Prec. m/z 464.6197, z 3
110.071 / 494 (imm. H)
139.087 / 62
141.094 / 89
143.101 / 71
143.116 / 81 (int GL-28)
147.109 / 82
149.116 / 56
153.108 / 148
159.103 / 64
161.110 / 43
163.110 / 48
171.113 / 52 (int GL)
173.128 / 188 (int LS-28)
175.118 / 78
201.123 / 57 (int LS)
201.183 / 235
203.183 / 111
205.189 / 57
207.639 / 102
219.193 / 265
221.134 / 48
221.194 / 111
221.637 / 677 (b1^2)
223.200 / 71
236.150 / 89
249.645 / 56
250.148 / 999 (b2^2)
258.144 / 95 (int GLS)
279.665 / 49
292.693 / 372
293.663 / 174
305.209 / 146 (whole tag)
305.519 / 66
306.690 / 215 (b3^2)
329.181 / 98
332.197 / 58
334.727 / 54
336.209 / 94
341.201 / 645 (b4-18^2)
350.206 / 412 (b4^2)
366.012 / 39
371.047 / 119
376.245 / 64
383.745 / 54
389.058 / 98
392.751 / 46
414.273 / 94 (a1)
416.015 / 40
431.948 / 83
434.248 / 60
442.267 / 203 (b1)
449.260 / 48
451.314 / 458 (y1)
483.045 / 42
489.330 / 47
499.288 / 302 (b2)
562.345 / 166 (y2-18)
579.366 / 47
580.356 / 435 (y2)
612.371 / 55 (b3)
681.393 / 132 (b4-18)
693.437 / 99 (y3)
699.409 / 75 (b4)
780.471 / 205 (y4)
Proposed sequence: (+304.21)-HGLSIEK(+304.21)
Match confidence: secure, 99%
Also possible: n/a
Mods: an iTRAQ 8-plex tag on the N-terminus and an iTRAQ 8-plex tag on K7; Monoisotopic mass: 1390.8394 Da; Precursor error: -1.5 ppm; Source protein: ACT domain-containing protein (PHATRDRAFT_45408, B7FXL0); Organism: Phaeodactylum tricornutum

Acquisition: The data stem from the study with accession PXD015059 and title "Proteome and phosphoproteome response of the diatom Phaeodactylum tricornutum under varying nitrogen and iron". The material is from Phaeodactylum tricornutum. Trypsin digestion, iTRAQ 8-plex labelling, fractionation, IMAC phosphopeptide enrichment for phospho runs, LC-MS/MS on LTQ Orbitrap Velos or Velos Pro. The sample: material: cells. The protease used was trypsin. The measurements were made on LTQ Orbitrap Velos.